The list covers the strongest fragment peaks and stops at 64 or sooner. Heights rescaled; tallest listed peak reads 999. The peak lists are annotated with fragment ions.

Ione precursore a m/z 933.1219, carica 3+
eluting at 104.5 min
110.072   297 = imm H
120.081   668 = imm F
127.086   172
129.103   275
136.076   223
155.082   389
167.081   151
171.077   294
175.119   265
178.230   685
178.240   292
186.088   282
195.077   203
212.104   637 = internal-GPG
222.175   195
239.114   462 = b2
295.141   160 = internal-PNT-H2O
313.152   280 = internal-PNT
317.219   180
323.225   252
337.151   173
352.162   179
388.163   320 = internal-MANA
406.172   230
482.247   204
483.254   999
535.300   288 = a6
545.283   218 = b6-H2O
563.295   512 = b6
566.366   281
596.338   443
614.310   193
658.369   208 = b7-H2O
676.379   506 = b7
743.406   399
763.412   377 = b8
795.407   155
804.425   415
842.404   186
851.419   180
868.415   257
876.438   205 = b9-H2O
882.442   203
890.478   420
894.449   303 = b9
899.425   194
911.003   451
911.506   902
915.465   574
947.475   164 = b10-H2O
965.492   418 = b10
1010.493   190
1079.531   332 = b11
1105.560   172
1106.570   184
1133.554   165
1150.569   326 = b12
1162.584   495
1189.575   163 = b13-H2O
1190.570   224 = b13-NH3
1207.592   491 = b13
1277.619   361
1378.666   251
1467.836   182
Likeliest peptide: HTGPGILSMANAGPNTNGSQFFIC(cam)TAK(+6)
Estimated confidence: 90%
Lower-ranked matches: nothing close
Formula: C114[13C]6H187N35O38S2 | Theoretical neutral mass: 2796.3419 Da | Error: +0.7 ppm | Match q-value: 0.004 | Species: Homo sapiens | Measured neutral mass: 2796.344 Da | Stretches of unproven order: H1-T2, G3-I6, P14-K27

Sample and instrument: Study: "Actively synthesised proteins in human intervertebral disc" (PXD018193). The material is from Homo sapiens. Experimental condition: material: nucleus pulposus; clinical group: adolescent idiopathic scoliosis (young, non-degenerated); treatment: ex vivo explant culture with heavy arginine and lysine in hypoxia (1% oxygen); time: 7 days; medium: arginine- and lysine-free alpha-MEM with 10% dialysed FBS, Arg6 and Lys4. Digested with trypsin. The measurements used Orbitrap Fusion Lumos as the mass spectrometer and HCD for fragmentation.